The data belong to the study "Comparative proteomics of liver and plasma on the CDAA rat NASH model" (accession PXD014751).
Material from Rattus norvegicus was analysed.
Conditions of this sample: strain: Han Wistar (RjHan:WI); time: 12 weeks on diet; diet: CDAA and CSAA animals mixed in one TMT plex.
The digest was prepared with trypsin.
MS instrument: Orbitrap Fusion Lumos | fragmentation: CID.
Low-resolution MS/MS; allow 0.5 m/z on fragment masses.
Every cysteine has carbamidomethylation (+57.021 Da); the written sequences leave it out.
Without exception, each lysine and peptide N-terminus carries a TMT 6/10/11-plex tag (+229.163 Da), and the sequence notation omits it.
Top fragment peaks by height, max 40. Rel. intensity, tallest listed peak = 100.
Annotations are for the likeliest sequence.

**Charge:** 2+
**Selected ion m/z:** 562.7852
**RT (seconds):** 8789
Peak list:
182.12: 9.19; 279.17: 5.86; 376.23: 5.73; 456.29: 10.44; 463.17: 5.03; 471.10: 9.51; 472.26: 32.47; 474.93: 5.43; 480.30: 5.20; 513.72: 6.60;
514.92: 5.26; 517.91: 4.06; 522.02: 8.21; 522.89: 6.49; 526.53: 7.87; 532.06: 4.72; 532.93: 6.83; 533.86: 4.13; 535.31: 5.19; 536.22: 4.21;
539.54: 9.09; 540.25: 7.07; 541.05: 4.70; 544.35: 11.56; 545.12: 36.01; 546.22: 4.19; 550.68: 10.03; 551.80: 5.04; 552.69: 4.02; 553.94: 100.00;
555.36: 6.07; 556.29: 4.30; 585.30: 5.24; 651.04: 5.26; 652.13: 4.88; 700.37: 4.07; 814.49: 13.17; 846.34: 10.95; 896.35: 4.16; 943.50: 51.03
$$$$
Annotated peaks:
* 182.12 = y1+
* 456.29 = b2+
* 540.25 = y4+
* 553.94 = precursor-H2O++
* 585.30 = b3+
* 700.37 = b4+
* 814.49 = b5+
* 943.50 = b6+
Top hit: IIEDNEY [0.50]; else LIEDNEY [0.50]
Observed mass: 1123.556 Da